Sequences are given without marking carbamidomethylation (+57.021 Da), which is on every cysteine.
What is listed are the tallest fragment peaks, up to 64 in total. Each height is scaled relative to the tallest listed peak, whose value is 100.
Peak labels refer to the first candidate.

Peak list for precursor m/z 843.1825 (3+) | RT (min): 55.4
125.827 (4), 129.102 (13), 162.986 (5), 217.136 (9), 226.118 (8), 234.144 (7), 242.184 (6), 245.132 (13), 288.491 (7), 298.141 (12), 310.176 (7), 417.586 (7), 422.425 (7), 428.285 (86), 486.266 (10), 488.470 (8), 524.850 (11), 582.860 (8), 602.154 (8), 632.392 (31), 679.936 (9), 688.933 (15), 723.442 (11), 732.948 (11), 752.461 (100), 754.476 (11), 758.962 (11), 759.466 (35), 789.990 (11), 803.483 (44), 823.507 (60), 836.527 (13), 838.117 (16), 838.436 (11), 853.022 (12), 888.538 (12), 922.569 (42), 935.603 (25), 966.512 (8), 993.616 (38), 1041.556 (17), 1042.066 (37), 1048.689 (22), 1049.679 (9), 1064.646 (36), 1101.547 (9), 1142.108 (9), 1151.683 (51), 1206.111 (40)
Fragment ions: 428.285 is y4; 752.461 is y7; 823.507 is y8; 922.569 is y9; 993.616 is y10; 1064.646 is y11; 1151.683 is y12; 723.442 is b6; 836.527 is b7; 935.603 is b8; 1048.689 is b9; 524.850 is b9++; 632.392 is b12++; 688.933 is b13++; 803.483 is b16++; 853.022 is b17++; 888.538 is b18++; 129.102 is y1-H2O; 679.936 is b13-H2O++; 758.962 is b15-H2O++; 759.466 is b15-NH3++; 226.118 is int(PQ)
Candidates, best first:
- KPRELVLVIGTGISAAVAPQVPALK (0.99)
PTMs: none
Mass error: -0.2 ppm
Share of listed intensity explained: 69%
Bond coverage: 12 of 24
Source protein: Protein FAM118B (FAM118B, Q9BPY3)
Residues: 39-63
Species: Homo sapiens
Observed mass: 2526.526 Da

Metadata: Species sampled: Homo sapiens. Protein digestion was performed with trypsin. Fragmented by HCD.